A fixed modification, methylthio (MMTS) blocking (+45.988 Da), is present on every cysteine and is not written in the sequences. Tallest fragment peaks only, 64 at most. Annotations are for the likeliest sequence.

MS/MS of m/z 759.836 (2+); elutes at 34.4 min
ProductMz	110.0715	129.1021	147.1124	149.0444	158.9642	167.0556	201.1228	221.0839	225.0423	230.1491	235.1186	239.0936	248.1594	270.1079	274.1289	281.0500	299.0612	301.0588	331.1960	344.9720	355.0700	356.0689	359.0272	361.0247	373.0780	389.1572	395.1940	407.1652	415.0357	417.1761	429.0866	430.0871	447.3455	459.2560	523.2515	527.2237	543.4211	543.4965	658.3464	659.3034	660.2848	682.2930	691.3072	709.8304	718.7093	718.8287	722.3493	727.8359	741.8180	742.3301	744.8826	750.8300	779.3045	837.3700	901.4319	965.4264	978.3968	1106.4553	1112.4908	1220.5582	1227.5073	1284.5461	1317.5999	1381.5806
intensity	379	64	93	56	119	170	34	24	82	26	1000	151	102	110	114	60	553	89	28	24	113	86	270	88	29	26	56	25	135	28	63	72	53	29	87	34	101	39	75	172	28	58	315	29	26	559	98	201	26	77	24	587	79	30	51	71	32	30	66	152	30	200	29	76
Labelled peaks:
  147.11 y1
  248.16 y2
  395.19 y3
  523.25 y5
  722.35 y7
  837.37 y8
  965.43 y10
  1112.49 y11
  1227.51 y12
  1284.55 y13
  1381.58 y14
  691.31 y14++
  235.12 b2
  407.17 b4
  682.29 b7
  527.22 b11++
  129.10 y1-H2O
  230.15 y2-H2O
  331.20 y3-CH4SO
  459.26 y5-CH4SO
  658.35 y7-CH4SO
  901.43 y10-CH4SO
  1317.60 y14-CH4SO
  659.30 y14-CH4SO++
  274.13 b3-H2O
  389.16 b4-H2O
  779.30 b8-H2O
  978.40 b10-H2O
  1106.46 b12-H2O
  727.84 prec-CH4SO++
  750.83 prec-H2O++
  270.11 internal-PGD
  417.18 internal-PGDF
  110.07 immonium H
Proposed peptide: HPGDFGADAQGAM[Oxidation]TK
Confidence in the match: near certain
Calculated mass: 1517.6569 Da
Matched intensity: 57%
Protein match: Myoglobin (MB, P68082)
Residues: 120-134
Residues the ladder does not order: G6-A7, A9-Q10

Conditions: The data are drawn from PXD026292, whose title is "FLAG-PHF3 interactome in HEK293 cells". Sample from Homo sapiens. The sample: strain: HEK293T; material: cells (anti-FLAG immunoprecipitate); time: 48 h after transfection; extract: glycine eluate, trypsin digest. Digestion enzyme: trypsin. MS/MS on Q Exactive, fragmentation by HCD.